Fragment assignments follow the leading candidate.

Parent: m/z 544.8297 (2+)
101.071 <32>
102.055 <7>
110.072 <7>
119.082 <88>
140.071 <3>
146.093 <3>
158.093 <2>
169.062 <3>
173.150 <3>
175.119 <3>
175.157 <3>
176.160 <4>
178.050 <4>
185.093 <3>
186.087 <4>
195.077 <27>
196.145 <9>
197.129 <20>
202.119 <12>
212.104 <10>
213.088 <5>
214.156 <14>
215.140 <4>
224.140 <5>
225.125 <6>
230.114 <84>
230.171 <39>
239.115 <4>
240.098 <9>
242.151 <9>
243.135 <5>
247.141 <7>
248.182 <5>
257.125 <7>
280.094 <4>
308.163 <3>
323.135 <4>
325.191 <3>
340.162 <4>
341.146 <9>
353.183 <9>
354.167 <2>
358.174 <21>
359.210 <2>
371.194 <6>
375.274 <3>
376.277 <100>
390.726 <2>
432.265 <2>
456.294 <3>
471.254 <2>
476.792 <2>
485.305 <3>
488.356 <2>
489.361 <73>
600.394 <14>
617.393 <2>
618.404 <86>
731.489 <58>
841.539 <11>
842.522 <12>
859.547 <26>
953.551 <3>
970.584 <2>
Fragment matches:
| m/z | ion |
|---|---|
| 101.07 | imm Q |
| 102.06 | imm E |
| 202.12 | a2 |
| 212.10 | b2-H2O |
| 213.09 | b2-NH3 |
| 214.16 | internal QL-CO |
| 215.14 | internal LE-CO |
| 225.13 | internal LE-H2O |
| 230.11 | b2 |
| 230.17 | intact tag |
| 242.15 | internal QL |
| 243.14 | internal LE |
| 257.13 | internal QQ |
| 340.16 | b3-H2O |
| 341.15 | b3-NH3 |
| 353.18 | internal QLE-H2O |
| 358.17 | b3 |
| 371.19 | internal QLE |
| 376.28 | y1 |
| 471.25 | b4 |
| 485.31 | y6-H2O^2+ |
| 489.36 | y2 |
| 600.39 | y3-H2O |
| 618.40 | y3 |
| 731.49 | y4 |
| 841.54 | y5-H2O |
| 842.52 | y5-NH3 |
| 859.55 | y5 |
| 970.58 | y6-NH3 |
Call: TQQLELK(tmt)
Est. probability: 0.50
Other possibilities: TQQLEIK(tmt) 0.50
Leucine and isoleucine cannot be told apart here.

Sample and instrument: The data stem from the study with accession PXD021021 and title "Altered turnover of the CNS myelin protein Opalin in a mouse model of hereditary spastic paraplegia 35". Species sampled: Mus musculus. Protease for the digest: trypsin. Spectrometer: LTQ Orbitrap Velos. Fragment m/z values are singly charged equivalents where a charge could be assigned, and as recorded otherwise.